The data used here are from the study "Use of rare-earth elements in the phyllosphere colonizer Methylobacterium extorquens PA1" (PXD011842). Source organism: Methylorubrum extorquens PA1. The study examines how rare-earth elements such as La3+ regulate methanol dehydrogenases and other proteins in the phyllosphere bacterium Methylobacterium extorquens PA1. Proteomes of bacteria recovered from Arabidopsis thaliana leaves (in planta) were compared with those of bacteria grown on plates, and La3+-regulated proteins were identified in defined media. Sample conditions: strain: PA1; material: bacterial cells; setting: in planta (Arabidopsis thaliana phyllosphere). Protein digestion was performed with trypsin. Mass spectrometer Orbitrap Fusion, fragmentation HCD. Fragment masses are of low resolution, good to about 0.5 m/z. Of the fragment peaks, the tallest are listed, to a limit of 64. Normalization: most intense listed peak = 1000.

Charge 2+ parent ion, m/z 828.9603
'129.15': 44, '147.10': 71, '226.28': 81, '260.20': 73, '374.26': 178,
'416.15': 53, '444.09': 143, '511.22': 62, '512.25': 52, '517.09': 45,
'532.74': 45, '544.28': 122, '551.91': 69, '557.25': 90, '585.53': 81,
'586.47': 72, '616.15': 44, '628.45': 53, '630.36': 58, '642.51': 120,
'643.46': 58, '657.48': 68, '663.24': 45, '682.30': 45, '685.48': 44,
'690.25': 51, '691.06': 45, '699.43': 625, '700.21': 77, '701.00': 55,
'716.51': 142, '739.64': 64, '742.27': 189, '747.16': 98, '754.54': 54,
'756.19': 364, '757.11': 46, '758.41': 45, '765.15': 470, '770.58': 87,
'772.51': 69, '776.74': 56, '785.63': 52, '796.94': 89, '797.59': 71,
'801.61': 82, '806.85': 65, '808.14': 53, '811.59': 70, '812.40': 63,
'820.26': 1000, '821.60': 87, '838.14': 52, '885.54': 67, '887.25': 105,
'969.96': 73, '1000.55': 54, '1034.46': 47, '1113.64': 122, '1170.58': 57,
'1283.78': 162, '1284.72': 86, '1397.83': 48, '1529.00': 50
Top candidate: KPGMSRDDLIGINLK [almost certain, 99%]
Modifications: none | Theoretical neutral mass: 1655.9029 Da | Precursor error: +1.9 ppm | Matched intensity: 63% | Bond coverage: 9 of 14 | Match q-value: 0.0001
Matched peaks: y1-18 (129.15) | y1 (147.10) | b2 (226.28) | y2 (260.20) | y3 (374.26) | y5 (544.28) | b10(2+) (557.25) | b12(2+) (642.51) | b13(2+) (699.43) | y13(2+) (716.51) | b14-18(2+) (747.16) | b7-18 (754.54) | b14(2+) or y14-18(2+) (756.19) | y14(2+) (765.15) | y7 (770.58) | b7 (772.51) | parent-18(2+) (820.26) | y8 (885.54) | b8 (887.25) | b10 (1113.64) | b11 (1170.58) | b12 (1283.78) | b12+i (1284.72) | b13 (1397.83) | y14 (1529.00)